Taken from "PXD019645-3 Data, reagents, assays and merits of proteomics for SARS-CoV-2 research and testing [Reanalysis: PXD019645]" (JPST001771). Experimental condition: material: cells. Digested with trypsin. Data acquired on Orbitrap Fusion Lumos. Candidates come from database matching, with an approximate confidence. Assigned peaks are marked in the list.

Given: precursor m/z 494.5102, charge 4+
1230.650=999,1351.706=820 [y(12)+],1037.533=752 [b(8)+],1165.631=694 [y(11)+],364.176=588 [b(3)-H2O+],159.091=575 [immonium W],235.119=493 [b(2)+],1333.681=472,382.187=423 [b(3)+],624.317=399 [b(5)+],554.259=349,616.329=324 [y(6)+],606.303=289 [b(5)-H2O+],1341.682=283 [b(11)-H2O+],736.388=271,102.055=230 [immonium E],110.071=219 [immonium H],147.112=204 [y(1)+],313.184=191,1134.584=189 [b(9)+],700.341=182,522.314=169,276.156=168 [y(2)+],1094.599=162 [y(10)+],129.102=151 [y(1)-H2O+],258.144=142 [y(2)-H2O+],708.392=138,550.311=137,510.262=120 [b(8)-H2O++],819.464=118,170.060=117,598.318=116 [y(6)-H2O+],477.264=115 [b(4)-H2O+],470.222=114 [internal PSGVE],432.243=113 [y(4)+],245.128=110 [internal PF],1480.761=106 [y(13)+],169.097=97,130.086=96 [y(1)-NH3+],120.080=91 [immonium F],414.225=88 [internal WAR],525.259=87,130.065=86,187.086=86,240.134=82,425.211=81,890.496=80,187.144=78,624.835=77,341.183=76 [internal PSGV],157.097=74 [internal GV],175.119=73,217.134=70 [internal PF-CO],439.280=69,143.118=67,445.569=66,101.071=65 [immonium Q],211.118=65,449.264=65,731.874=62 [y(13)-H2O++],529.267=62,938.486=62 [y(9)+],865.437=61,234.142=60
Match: HPFIEWARPPQPSGVEK - moderate; else HPFLEWARPPQPSGVEK - very weak
Leucine and isoleucine cannot be told apart here.
Measured neutral mass: 1974.012 Da